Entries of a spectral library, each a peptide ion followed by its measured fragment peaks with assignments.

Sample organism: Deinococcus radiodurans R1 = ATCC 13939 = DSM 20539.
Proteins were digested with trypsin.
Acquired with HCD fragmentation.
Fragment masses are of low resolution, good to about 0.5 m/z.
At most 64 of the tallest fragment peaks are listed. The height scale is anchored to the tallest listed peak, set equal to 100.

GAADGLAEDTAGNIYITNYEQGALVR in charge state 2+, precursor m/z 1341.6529
[1913.35, 36%]
[1883.26, 17%] = y17+
[1743.87, 18%]
[1712.32, 36%]
[1656.04, 53%]
[1653.85, 24%] = y14+
[1621.06, 26%]
[1549.95, 20%]
[1498.84, 17%]
[1464.70, 31%]
[1426.75, 75%] = y12+
[1419.92, 16%] = b15+
[1410.06, 19%]
[1310.33, 26%]
[1263.86, 43%] = y11+
[1258.02, 16%]
[1255.83, 18%]
[1227.39, 17%]
[1201.81, 20%]
[1184.83, 16%] = y22++
[1151.91, 19%] = y10+ iso1
[1150.80, 100%] = y10+
[1143.69, 46%] = b13+
[1108.69, 17%]
[1099.53, 22%] = y20++
[1081.70, 29%]
[1050.62, 24%]
[1034.84, 29%]
[995.78, 20%]
[965.77, 30%]
[958.64, 18%]
[952.24, 24%]
[949.09, 38%]
[935.39, 26%] = y8+
[884.02, 21%]
[806.85, 47%]
[772.33, 39%] = y7+
[771.22, 26%]
[755.17, 18%]
[740.37, 37%]
[728.57, 22%]
[715.22, 17%]
[714.39, 17%]
[686.64, 46%]
[672.26, 30%]
[642.10, 29%]
[613.32, 21%]
[601.43, 28%]
[586.31, 24%]
[534.21, 21%]
[515.52, 34%] = y5+
[475.40, 25%]
[472.21, 28%]
[463.05, 32%]
[451.33, 22%]
[450.56, 23%]
[440.52, 16%] = y4-H2O+
[408.19, 27%]
[396.21, 27%]
[373.15, 21%]
[288.92, 20%]
[274.18, 27%] = y2+
[199.90, 34%] = b3+
[175.19, 16%] = y1+
Estimated confidence: confident

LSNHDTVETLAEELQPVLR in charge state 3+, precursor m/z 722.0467
[1439.96, 11%]
[1182.82, 14%]
[1167.96, 9%]
[1111.60, 10%] = b10+ iso1
[1110.64, 24%] = b10+
[1092.82, 11%]
[1055.82, 8%] = y9+ iso1
[1054.70, 63%] = y9+
[998.49, 18%] = b9+ iso1
[997.59, 27%] = b9+
[984.83, 18%] = y8+ iso1
[983.65, 58%] = y8+
[979.71, 37%]
[966.71, 10%]
[965.53, 15%]
[926.70, 15%]
[898.62, 14%]
[897.53, 18%]
[896.49, 22%] = b8+
[855.62, 23%] = y7+ iso1
[854.74, 38%] = y7+
[779.48, 9%]
[771.59, 9%]
[767.58, 21%] = b7+
[749.46, 10%]
[726.59, 10%] = y6+ iso1
[725.54, 53%] = y6+
[713.86, 9%]
[704.34, 28%]
[696.53, 13%]
[668.55, 17%] = b6+
[656.18, 12%] = b12++
[654.44, 8%]
[633.47, 11%]
[624.41, 8%]
[613.51, 16%] = y5+ iso1
[612.52, 42%] = y5+
[595.63, 14%]
[594.45, 10%] = y5-H2O+
[591.51, 13%] = b11++
[567.37, 13%] = b5+
[555.77, 11%] = b10++
[541.85, 11%]
[537.98, 9%]
[534.82, 9%]
[527.24, 9%]
[515.89, 19%]
[499.59, 17%] = b9++
[490.32, 19%] = b9-H2O++
[485.37, 31%] = y4+ iso1
[484.46, 100%] = y4+
[482.20, 9%]
[476.48, 10%]
[370.49, 10%]
[334.27, 8%]
[330.29, 9%]
[288.22, 16%] = y2+
[261.06, 11%]
[259.04, 19%]
[242.20, 15%]
[230.16, 9%]
[201.11, 24%] = b2+
[187.17, 12%]
[175.15, 11%] = y1+
Estimated confidence: confident